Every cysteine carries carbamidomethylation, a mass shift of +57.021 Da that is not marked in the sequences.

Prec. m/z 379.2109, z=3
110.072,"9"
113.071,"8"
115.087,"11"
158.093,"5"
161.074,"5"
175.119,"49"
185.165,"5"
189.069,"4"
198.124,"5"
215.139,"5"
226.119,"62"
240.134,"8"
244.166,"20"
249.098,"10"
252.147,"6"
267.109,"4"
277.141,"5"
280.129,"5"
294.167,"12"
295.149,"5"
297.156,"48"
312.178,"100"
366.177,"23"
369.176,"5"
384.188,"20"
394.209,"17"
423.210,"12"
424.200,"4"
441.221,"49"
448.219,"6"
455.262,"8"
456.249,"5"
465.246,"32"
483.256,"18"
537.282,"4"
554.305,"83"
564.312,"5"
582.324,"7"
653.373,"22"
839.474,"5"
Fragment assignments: y1 +R at 175.12, y2 +H at 312.18, y3 +E at 441.22, y4 +L at 554.31, y5 +V at 653.37, y7 +SV at 839.47, b2 +PQ at 226.12, b3 +A at 297.16, b4 +S at 384.19, b5 +V at 483.26, b6 +V at 582.32, y1-17 at 158.09, y2-18 at 294.17, y2-17 at 295.15, y3-18 at 423.21, y4-17 at 537.28, b3-17 at 280.13, b4-18 at 366.18, b5-18 at 465.25, b6-18 at 564.31, a2 at 198.12, a5 at 455.26, int. EH-18 at 249.10, int. EH at 267.11, imm. H at 110.07
Sequence: PQASVVLEHR (confident)
Molecular formula: C49H82N16O15 | Monoisotopic mass: 1134.6146 Da | Matched intensity: 84% | Bond coverage: 8 of 9 | Source protein: Break repair meiotic recombinase recruitment factor 1 (BRME1, Q0VDD7) | Position in protein: 477-486 | Taxon: Homo sapiens

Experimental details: Organism: Homo sapiens. The spectra were recorded with HCD fragmentation.